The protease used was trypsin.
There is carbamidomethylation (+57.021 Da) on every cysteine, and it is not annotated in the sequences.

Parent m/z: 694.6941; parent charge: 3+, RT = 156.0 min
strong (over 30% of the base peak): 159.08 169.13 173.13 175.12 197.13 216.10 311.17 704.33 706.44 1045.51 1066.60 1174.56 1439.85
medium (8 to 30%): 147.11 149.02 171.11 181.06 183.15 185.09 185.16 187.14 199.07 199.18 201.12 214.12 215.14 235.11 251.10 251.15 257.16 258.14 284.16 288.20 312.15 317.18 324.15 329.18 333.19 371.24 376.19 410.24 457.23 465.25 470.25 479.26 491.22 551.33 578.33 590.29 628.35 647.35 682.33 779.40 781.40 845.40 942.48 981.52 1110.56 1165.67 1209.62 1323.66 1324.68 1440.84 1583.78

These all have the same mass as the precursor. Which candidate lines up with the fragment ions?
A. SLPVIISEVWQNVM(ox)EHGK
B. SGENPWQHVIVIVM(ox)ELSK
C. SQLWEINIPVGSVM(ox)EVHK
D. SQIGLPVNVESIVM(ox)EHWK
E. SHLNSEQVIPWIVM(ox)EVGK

Answer: D
Matches (b and y ions) = 2 for A, 2 for B, 4 for C, 9 for D and 1 for E.

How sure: almost certain, 99%
Fragment assignments:
- y1, 147.11
- y2, 333.19
- y3, 470.25
- y6, 845.40
- y8, 1045.51
- y9, 1174.56
- y13, 1583.78
- b2, 216.10
- b3, 329.18
- y5-CH4SO, 682.33
- y6-CH4SO, 781.40
- y9-CH4SO, 1110.56
- y10-CH4SO, 1209.62
- b2-NH3, 199.07
- b3-H2O, 311.17
- b3-NH3, 312.15
- b6-H2O, 578.33
- PVNV internal, 410.24